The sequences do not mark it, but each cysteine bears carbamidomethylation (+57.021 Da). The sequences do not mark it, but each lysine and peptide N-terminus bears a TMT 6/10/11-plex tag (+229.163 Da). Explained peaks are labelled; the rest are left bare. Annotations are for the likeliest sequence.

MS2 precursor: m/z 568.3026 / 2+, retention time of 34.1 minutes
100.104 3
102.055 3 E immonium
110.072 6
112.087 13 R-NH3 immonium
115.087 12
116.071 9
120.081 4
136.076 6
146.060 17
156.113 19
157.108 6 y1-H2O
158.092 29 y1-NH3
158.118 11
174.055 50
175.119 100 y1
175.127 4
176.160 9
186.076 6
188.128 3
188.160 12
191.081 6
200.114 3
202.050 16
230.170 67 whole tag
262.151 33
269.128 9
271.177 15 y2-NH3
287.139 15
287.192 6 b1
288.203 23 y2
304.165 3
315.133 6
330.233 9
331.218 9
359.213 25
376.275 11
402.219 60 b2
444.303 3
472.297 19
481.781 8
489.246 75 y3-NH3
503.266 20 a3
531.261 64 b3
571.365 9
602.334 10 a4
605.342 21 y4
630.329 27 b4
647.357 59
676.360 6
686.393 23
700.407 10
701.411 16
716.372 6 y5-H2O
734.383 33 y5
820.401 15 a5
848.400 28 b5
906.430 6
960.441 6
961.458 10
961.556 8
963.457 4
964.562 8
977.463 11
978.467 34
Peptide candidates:
  GDEVW[Dioxidation]LR, probability 90%
Mods: dioxidation on W5
Molecular formula: C47[13C]4H79N12[15N]O16
Theoretical neutral mass: 1134.5872 Da
Explained intensity: 53%
Bond coverage: 6 of 6
From protein: Complement C1q tumor necrosis factor-related protein 3 (C1qtnf3, Q9ES30)
Location: 215-221
Organism: Mus musculus
Observed mass: 1134.591 Da

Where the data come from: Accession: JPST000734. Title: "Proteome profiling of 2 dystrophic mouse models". Source organism: Mus musculus. The protein sample was treated with trypsin for digestion. Spectra were recorded on Q Exactive using HCD fragmentation.